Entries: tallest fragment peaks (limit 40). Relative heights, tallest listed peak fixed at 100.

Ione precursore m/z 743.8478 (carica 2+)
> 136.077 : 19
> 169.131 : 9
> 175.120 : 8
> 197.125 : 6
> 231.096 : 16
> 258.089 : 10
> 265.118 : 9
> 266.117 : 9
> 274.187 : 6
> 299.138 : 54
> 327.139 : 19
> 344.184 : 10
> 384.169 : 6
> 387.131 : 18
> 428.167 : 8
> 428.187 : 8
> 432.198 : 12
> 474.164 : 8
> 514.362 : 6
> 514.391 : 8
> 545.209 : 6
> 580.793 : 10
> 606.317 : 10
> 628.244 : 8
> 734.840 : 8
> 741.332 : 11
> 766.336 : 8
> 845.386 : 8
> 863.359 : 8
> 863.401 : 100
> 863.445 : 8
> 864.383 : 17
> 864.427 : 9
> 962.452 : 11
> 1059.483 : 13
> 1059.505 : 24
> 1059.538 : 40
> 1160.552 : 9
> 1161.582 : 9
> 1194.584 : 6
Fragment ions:
* 136.077 = immonium Y
* 258.089 = internal PC(cam)
* 265.118 = internal YT
* 299.138 = a2
* 327.139 = b2
* 428.187 = b3
* 432.198 = y8 2+
* 474.164 = internal PC(cam)ES
* 580.793 = y11 2+
* 606.317 = y6
* 734.840 = parent-H2O 2+
* 766.336 = y7
* 845.386 = y8-H2O
* 863.359 = b7-H2O
* 863.401 = y8
* 962.452 = y9
* 1059.505 = y10
* 1160.552 = y11
Possible sequences:
* YYTPVPC(cam)ESATAK, very strong, 99%
Elemental formula: C66H99N15O22S
Precursor mass error: +0.0 ppm
Matched intensity: 58%
Bond coverage: 6 of 12
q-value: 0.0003
Taxon: Homo sapiens

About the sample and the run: Sample organism: Homo sapiens. The proteins had been digested by trypsin. Instrument used: TripleTOF 5600.